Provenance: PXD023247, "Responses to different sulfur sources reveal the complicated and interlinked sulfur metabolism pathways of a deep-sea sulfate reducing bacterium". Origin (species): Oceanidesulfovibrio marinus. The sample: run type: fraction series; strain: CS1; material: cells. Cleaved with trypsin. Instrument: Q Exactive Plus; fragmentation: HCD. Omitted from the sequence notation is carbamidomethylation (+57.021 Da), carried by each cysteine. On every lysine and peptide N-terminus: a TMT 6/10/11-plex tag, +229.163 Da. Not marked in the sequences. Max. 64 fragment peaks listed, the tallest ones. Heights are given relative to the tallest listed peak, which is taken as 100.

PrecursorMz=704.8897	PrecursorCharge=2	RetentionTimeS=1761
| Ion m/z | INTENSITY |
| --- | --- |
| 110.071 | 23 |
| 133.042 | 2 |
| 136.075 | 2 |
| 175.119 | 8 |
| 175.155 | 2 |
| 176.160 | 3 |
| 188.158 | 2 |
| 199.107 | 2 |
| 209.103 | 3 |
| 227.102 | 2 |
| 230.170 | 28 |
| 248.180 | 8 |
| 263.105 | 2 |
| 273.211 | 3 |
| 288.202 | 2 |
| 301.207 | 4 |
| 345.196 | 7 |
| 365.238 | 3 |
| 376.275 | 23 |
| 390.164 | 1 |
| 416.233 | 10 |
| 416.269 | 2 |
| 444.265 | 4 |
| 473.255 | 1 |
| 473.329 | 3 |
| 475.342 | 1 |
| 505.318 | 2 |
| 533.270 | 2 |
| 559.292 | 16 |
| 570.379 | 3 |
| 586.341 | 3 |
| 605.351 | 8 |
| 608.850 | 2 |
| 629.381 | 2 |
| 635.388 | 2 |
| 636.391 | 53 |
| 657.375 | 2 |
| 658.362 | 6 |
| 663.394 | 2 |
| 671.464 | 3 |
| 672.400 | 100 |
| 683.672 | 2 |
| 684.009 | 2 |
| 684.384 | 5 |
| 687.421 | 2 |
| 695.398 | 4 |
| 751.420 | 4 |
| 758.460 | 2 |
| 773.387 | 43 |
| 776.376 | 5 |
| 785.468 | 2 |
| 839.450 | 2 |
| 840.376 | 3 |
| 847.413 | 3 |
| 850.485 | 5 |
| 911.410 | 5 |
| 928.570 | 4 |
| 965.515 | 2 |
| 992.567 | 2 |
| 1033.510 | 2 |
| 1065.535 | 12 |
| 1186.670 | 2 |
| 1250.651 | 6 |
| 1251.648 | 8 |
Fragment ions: y3 = 636.391; b5 = 773.387; intact tag = 230.170; y1 = 376.275; b3 = 559.292; b1 = 345.196; b4 = 658.362; y5 = 850.485; y4 = 751.420; b2 = 444.265; y6 = 965.515; a2 = 416.269; b7 = 1033.510; imm(Y) = 136.075
Ranked matches:
* DVDVDPYK (0.99)
Chemical formula: C58[13C]8H103N11[15N]2O20
Calculated monoisotopic mass: 1407.7651 Da
Error: -0.2 ppm
Share of listed intensity explained: 41%
Backbone bonds with an ion: 6 of 7
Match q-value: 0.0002
Measured neutral mass: 1407.765 Da